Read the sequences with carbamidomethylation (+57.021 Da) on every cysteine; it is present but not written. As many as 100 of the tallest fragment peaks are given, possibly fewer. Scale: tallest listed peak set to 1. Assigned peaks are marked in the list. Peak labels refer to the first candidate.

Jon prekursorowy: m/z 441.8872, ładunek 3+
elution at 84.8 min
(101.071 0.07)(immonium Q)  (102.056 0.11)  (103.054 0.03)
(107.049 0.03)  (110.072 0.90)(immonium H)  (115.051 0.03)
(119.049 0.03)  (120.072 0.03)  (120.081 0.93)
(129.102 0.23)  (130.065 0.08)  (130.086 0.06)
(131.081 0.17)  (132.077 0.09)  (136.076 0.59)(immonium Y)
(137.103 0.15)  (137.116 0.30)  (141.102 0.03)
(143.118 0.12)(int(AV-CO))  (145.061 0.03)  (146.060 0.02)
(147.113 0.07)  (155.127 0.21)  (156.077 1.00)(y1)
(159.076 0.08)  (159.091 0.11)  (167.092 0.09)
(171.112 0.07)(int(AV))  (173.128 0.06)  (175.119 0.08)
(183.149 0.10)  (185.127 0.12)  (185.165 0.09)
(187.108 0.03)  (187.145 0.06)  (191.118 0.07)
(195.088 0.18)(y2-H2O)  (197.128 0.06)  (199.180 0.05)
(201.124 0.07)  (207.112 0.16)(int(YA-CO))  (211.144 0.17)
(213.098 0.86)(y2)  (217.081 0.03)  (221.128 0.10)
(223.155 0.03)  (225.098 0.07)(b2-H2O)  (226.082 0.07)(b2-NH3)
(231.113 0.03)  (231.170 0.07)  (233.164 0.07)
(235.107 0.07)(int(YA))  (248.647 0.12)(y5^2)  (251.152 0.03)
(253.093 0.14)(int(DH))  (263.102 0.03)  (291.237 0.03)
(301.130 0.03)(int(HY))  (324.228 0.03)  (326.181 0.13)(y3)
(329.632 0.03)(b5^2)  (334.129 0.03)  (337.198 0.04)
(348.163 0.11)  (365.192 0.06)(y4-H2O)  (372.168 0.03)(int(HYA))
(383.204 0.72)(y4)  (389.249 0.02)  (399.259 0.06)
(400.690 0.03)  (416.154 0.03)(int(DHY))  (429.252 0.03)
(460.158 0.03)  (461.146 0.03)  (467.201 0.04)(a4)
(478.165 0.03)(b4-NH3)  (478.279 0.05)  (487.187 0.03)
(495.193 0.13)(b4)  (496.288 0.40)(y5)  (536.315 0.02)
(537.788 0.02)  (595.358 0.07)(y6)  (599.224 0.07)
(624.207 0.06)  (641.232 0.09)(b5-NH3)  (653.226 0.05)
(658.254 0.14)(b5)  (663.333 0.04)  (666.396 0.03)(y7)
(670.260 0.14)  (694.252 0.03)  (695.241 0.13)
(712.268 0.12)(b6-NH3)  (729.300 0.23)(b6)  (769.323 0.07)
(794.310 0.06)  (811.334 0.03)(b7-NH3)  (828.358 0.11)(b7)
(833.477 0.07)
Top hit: NQDHYAVLGLGH 0.99
Modified residues: none
Chemical formula: C58H86N18O18
Backbone bonds with an ion: 8 of 11
Protein match: DnaJ homolog subfamily C member 2 (DNAJC2, Q99543)
Residues: 86-97
Residues the ladder does not order: N1-H4

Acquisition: The sample was taken from Homo sapiens. Sample details: material: formalin-fixed paraffin-embedded tumor tissue; clinical group: diffuse large B-cell lymphoma; mixed: patient tumor and super-SILAC cell line standard; extract: tryptic peptides, strong anion exchange fractionation. Fragmented by HCD.